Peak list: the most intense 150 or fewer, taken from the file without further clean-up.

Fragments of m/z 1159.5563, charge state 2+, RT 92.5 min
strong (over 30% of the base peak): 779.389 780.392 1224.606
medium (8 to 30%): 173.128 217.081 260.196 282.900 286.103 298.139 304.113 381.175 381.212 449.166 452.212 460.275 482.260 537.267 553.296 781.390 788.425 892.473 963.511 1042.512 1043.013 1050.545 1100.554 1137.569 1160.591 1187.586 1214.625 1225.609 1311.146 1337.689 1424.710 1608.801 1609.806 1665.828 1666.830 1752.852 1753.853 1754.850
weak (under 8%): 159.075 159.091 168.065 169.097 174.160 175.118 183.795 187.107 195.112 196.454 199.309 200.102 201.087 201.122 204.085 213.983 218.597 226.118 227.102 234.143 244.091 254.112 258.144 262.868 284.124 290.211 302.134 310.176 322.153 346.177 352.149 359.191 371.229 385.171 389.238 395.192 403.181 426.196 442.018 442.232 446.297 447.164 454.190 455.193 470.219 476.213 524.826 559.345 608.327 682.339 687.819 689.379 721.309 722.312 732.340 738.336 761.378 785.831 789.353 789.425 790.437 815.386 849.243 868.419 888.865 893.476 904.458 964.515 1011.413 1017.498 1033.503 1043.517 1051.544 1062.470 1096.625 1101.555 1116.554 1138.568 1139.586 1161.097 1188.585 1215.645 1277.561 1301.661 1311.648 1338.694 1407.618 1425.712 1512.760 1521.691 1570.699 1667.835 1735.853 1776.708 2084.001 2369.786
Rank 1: VSDTYSGPSSLSSSALPEATAYK [99%]
Modified residues: none | Mass error: +0.8 ppm | Matched intensity: 54% | Precursor neutral mass: 2317.098 Da | Residues whose order the peaks leave open: V1-S2, P8-S9, Y22-K23
Interpreted peaks: 159.075 is int. SA; 169.097 is b2-H2O; 173.128 is int. SL-CO; 187.107 is b2; 201.087 is int. EA; 201.122 is int. SL; 217.081 is int. DT; 227.102 is int. PE; 284.124 is b3-H2O; 286.103 is int. SDT-H2O; 298.139 is int. PEA; 302.134 is b3; 304.113 is int. SDT; 310.176 is y2; 352.149 is int. TYS; 359.191 is int. SSAL; 381.212 is y3; 385.171 is b4-H2O; 403.181 is b4; 470.219 is int. PEATA; 482.260 is y4; 553.296 is y5; 682.339 is y6; 761.378 is y7-H2O; 779.389 is y7; 780.392 is y7 iso1; 781.390 is y7 iso2; 868.419 is y18-NH3++; 892.473 is y8; 893.476 is y8 iso1; 963.511 is y9; 964.515 is y9 iso1; 1050.545 is y10; 1051.544 is y10 iso1; 1137.569 is y11; 1138.568 is y11 iso1; 1224.606 is y12; 1225.609 is y12 iso1; 1337.689 is y13; 1338.694 is y13 iso1; 1424.710 is y14; 1425.712 is y14 iso1; 1521.691 is b16-H2O; 1608.801 is y16; 1609.806 is y16 iso1; 1665.828 is y17; 1666.830 is y17 iso1; 1667.835 is y17 iso2; 1752.852 is y18; 1753.853 is y18 iso1; 1754.850 is y18 iso2

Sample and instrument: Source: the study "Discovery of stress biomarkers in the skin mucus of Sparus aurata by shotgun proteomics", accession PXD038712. Species sampled: Sparus aurata. Conditions of this sample: material: skin mucus; treatment: hypoxia. Peptides were generated by digestion with trypsin. Measured on Q Exactive.